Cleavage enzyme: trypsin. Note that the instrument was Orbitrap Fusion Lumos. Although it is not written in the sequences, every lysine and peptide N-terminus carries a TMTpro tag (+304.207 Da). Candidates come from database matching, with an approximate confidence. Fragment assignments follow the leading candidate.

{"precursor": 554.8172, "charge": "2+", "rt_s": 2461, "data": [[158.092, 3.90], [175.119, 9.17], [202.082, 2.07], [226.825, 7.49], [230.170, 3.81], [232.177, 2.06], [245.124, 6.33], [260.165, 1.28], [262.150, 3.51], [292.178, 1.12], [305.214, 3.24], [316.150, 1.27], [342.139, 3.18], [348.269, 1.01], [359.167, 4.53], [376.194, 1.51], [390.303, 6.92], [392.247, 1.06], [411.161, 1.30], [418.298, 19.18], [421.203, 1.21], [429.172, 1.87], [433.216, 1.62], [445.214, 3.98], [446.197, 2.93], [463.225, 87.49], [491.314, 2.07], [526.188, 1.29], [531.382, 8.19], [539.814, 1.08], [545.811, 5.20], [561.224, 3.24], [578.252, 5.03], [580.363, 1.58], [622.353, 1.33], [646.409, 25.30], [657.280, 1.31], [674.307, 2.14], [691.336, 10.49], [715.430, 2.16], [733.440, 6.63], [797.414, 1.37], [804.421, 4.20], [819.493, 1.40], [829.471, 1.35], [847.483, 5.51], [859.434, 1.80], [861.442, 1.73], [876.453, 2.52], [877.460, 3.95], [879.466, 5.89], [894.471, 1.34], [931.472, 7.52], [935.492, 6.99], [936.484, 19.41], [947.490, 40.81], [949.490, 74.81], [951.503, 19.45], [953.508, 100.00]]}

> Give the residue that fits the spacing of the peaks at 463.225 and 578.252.
Peak-to-peak difference 115.027; matches aspartate (D), residue mass 115.027.

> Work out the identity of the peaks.
- 175.119: y1 +R
- 262.150: y2 +S
- 376.194: y3 +N
- 463.225: y4 +S
- 578.252: y5 +D
- 691.336: y6 +I
- 418.298: b1 +I
- 531.382: b2 +I
- 646.409: b3 +D
- 733.440: b4 +S
- 847.483: b5 +N
- 158.092: y1-NH3
- 245.124: y2-NH3
- 359.167: y3-NH3
- 445.214: y4-H2O
- 446.197: y4-NH3
- 561.224: y5-NH3
- 674.307: y6-NH3
- 715.430: b4-H2O
- 829.471: b5-H2O
- 390.303: a1
- 819.493: a5
- 545.811: prec-H2O 2+
- 202.082: int(SN)
- 316.150: int(IDS)
- 305.214: whole tag

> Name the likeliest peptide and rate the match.
  IIDSNSR, 99%

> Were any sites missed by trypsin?
None present.

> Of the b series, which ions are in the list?
b1, b2, b3, b4 and b5.

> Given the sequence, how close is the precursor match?
The calculated m/z is 554.8177, so the error is -0.9 ppm.

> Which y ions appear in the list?
y1, y2, y3, y4, y5 and y6.